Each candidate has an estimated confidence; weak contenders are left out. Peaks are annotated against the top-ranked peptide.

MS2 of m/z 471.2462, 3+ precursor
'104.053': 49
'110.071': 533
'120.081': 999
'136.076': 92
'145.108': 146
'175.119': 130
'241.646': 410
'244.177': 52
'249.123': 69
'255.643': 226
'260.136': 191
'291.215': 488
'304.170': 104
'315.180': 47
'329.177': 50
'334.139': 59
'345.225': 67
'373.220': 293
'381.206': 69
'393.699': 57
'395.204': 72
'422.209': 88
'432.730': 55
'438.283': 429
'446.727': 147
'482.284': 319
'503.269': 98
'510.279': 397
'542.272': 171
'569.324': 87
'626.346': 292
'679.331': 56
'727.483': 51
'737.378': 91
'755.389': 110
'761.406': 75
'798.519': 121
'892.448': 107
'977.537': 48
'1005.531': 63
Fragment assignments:
104.053 imm(M)
110.071 imm(H)
120.081 imm(F)
145.108 cleaved tag
255.643 b3^2
260.136 b1
291.215 y1
329.177 b4^2
334.139 FEG internal
345.225 a2
373.220 b2
393.699 b5^2
422.209 b6^2
438.283 y2
482.284 a3
510.279 b3
569.324 y3
626.346 y4
737.378 y5-H2O
755.389 y5
ID: (+144.10)-DLHFEGMFK(+144.10)
Probability: 99%
PTMs: an iTRAQ 4-plex tag on the N-terminus and an iTRAQ 4-plex tag on K9 | Elemental formula: C60[13C]6H98N14[15N]2O16S | Protein: ER membrane protein complex subunit 3 (Emc3, Q99KI3) | Taxon: Mus musculus | Precursor neutral mass: 1410.717 Da | Order not shown by the fragments: none

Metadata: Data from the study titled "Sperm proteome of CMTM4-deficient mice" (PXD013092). The sample was sourced from Mus musculus. Digestion of the proteins employed trypsin. The data come from Q Exactive.